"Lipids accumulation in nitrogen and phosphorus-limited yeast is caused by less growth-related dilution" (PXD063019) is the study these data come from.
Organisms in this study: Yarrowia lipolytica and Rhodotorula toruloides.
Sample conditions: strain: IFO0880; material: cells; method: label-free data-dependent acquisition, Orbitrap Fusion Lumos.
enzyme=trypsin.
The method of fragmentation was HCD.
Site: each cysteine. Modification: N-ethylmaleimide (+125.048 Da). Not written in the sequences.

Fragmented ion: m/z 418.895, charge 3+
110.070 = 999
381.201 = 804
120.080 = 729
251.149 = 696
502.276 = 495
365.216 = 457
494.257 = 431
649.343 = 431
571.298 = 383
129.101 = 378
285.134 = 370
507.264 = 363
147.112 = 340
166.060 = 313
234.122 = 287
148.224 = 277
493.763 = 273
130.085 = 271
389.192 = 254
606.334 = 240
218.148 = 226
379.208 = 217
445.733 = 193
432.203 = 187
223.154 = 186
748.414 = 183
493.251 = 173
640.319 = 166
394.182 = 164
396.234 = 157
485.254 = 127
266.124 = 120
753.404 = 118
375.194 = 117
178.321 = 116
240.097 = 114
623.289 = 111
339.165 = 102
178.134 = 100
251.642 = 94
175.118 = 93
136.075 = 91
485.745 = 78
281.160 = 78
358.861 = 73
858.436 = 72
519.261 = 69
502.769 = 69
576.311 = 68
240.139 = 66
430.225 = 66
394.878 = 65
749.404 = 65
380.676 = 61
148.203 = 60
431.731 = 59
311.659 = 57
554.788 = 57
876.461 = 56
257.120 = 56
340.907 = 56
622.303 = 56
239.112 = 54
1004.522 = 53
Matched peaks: [(147.112, "y1"), (218.148, "y2"), (365.216, "y3"), (502.276, "y4"), (251.642, "y4++"), (649.343, "y5"), (748.414, "y6"), (876.461, "y7"), (1004.522, "y8"), (502.769, "y8++"), (571.298, "y9++"), (381.201, "y9+++"), (251.149, "b2"), (379.208, "b3"), (507.264, "b4"), (606.334, "b5"), (753.404, "b6"), (445.733, "b7++"), (519.261, "b8++"), (554.788, "b9++"), (129.101, "y1-H2O"), (130.085, "y1-NH3"), (485.254, "y4-NH3"), (430.225, "y7-NH3++"), (494.257, "y8-NH3++"), (223.154, "a2"), (266.124, "internal HQ"), (285.134, "internal FH"), (394.182, "internal HQQ"), (432.203, "internal FHF"), (493.251, "internal HQQV"), (110.070, "imm H"), (120.080, "imm F")]
Putative IDs:
* LHQQVFHFAK [near certain]
Mods: none; Backbone bonds with an ion: 9 of 9; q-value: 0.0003; Measured neutral mass: 1253.663 Da; Stretches of unproven order: none